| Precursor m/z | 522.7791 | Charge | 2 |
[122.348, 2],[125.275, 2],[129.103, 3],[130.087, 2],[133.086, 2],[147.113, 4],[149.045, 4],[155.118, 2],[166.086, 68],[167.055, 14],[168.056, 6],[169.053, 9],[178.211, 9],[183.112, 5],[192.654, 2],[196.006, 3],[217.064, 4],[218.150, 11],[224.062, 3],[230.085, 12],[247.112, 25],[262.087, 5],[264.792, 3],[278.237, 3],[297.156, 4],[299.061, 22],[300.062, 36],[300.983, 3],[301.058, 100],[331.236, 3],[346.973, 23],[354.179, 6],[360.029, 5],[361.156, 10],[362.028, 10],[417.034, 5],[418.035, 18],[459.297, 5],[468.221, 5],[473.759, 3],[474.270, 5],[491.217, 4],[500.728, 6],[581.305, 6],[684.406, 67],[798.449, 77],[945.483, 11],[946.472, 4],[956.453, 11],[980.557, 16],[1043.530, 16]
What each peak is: 147.113 (y1) | 218.150 (y2) | 331.236 (y3) | 459.297 (y4) | 684.406 (y6) | 798.449 (y7) | 945.483 (y8) | 247.112 (b2) | 361.156 (b3) | 129.103 (y1-H2O) | 130.087 (y1-NH3) | 183.112 (b2-CH4SO) | 297.156 (b3-CH4SO) | 354.179 (internal PQQ) | 468.221 (internal NPQQ)
Possible sequences:
1) VM(ox)NPQQIAK: 0.99
Modifications: oxidation on M2; Molecular formula: C44H77N13O14S; Explained intensity: 35%; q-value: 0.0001; Neutral mass: 1043.544 Da

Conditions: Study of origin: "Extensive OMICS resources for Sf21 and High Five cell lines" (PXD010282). Organisms in this study: Spodoptera frugiperda and Trichoplusia ni. Experimental condition: strain: High Five; material: cells; extract: tryptic peptides, high pH reversed-phase prefractionated; method: MaxQuant Andromeda peak list, HCD FTMS. The proteins were cleaved with trypsin. The peak lists were processed by MaxQuant, which moves fragments of known charge to their 1+ m/z.